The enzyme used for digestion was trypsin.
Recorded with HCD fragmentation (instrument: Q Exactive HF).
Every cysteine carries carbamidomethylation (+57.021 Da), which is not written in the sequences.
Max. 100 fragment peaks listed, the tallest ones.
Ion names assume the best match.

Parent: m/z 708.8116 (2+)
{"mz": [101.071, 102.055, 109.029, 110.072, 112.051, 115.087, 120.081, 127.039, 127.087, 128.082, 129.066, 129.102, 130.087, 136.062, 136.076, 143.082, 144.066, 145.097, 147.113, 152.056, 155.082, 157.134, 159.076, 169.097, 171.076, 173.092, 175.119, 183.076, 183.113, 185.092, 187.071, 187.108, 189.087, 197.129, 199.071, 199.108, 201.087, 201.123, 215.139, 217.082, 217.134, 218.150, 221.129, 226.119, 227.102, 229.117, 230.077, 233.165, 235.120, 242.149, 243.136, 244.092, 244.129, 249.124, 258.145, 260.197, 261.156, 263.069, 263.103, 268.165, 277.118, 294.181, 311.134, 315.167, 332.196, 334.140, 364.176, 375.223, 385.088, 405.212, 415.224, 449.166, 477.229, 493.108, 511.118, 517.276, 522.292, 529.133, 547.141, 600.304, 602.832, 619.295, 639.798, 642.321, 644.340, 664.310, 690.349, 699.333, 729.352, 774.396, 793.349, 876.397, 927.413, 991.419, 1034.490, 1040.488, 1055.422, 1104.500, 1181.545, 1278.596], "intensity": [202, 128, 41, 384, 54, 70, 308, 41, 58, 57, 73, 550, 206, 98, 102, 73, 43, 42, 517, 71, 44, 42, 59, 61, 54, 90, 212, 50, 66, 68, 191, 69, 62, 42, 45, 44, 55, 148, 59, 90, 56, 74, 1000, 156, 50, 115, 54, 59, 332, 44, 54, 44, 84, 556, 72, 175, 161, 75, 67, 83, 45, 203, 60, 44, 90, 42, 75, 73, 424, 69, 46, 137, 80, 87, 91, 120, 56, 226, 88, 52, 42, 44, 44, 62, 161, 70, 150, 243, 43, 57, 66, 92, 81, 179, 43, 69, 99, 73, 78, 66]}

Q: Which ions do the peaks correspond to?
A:
147.113 → y1
218.150 → y2
332.196 → y3
517.276 → y5
664.310 → y6
793.349 → y7
1055.422 → y9
249.124 → b2
477.229 → b4
129.102 → y1-H2O
130.087 → y1-NH3
201.123 → y2-NH3
315.167 → y3-NH3
729.352 → y7-CH4SO
991.419 → y9-CH4SO
1104.500 → y10-CH4SO
221.129 → a2
101.071 → imm(Q)
102.055 → imm(E)
120.081 → imm(F)

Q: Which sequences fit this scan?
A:
1. TFIDM(ox)EM(ox)GQNAK, probability 0.99

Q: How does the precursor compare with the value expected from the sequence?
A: Using the theoretical m/z of 708.8103, one obtains an error of +1.8 ppm.

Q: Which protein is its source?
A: Probable glycerol-3-phosphate dehydrogenase, mitochondrial (gpdh-3, P90795, Caenorhabditis elegans), residues 599 to 610.

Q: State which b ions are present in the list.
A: b2 and b4.

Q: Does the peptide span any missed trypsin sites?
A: Zero missed sites.